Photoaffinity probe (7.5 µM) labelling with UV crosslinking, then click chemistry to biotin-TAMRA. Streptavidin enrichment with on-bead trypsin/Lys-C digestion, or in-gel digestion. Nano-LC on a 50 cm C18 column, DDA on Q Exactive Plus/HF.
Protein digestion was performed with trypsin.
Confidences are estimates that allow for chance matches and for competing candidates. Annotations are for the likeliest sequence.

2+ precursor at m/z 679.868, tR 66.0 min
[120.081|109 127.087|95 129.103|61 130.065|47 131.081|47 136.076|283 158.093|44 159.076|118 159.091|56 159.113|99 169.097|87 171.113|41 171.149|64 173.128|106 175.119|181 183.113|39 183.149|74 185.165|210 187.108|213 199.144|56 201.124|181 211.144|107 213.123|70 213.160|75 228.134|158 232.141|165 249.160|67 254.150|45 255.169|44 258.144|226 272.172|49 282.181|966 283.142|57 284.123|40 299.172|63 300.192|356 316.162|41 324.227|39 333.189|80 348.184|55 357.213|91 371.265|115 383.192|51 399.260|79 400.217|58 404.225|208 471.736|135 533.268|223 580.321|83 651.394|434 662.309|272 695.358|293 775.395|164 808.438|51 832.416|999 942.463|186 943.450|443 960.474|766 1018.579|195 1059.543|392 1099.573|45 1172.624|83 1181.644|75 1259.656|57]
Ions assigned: y_1 = 175.119, y_2 = 232.141, y_3 = 333.189, y_4 = 404.225, y_5 = 533.268, y_6 = 662.309, y_7 = 775.395, y_8 = 832.416, y_9 = 960.474, y_10 = 1059.543, y_11 = 1172.624, y_12 = 1259.656, b_2 = 187.108, b_3 = 300.192, b_4 = 399.260, y_1-NH3 = 158.093, y_3-NH3 = 316.162, y_9-H2O = 942.463, y_9-NH3 = 943.450, y_9-H2O^2 = 471.736, b_2-H2O = 169.097, b_3-H2O = 282.181, a_2 = 159.113, a_4 = 371.265, int. TG-CO = 131.081, int. TG = 159.076, int. GL = 171.113, int. SL-CO = 173.128, int. SL-H2O = 183.113, int. LV-CO = 185.165, int. SL = 201.124, int. LV = 213.160, int. VQ = 228.134, int. QGL = 299.172
Leading candidate: VSLVQGLEEATGR (confidence 0.99)
Molecular formula: C57H99N17O21 | Monoisotopic mass: 1357.7201 Da | Explained intensity: 71% | Bond coverage: 12 of 12 | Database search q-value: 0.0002 | Source protein: Lysine--tRNA ligase (PTSG_01071, F2TYB2) | Residues: 377-389 | Taxon: Salpingoeca rosetta